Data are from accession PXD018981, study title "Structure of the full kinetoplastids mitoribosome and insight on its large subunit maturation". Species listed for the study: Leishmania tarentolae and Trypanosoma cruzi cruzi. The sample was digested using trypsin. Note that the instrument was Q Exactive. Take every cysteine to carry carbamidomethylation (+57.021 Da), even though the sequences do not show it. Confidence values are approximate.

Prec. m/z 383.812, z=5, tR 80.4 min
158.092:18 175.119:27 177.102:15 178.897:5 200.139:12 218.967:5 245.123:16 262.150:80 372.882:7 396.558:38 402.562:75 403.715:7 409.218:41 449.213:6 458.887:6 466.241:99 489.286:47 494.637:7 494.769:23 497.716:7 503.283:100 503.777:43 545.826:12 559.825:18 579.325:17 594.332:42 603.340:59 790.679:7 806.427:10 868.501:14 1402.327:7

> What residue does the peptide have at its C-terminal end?
Arginine (R)

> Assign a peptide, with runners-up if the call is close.
AKVERVGQHISMIGFSR (high)

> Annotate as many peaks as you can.
503.28 is b9++, 466.24 is y4, 262.15 is y2, 402.56 is b11+++, 603.34 is b11++, 594.33 is b11-H2O++, 409.22 is y3, 175.12 is y1, 494.77 is b9-NH3++, 158.09 is y1-NH3, 559.83 is b10++, 579.33 is y5, 245.12 is y2-NH3, 868.50 is b8, 200.14 is b2, 449.21 is y4-NH3